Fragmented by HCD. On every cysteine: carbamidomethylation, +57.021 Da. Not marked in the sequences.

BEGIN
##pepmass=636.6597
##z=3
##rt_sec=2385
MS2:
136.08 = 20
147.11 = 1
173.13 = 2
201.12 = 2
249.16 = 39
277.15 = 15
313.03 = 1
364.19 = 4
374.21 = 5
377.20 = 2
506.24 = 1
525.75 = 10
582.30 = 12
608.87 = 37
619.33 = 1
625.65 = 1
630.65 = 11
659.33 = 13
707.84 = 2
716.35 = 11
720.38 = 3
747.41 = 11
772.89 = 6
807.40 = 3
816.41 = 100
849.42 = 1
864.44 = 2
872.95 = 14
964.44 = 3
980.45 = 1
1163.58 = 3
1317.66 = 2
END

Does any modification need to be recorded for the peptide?
No.

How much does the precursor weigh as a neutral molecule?
1906.957 Da; that is (m/z − 1.00728) times 3.

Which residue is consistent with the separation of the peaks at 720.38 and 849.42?
gap=129.04; residue=glutamate (E); residue mass=129.04

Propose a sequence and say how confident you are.
YLSINPQKDETLETEK 0.99

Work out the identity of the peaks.
147.11 y1, 377.20 y3, 506.24 y4, 619.33 y5, 720.38 y6, 849.42 y7, 964.44 y8, 1317.66 y11, 659.33 y11²⁺, 716.35 y12²⁺, 772.89 y13²⁺, 872.95 y15²⁺, 277.15 b2, 364.19 b3, 816.41 b7, 707.84 y12-NH3²⁺, 807.40 y14-H2O²⁺, 864.44 y15-NH3²⁺, 249.16 a2, 630.65 precursor-H2O³⁺, 173.13 internal-LS-CO, 201.12 internal-LS, 136.08 imm Y

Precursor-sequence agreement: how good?
m/z (calc) = 636.6581; error = +2.6 ppm.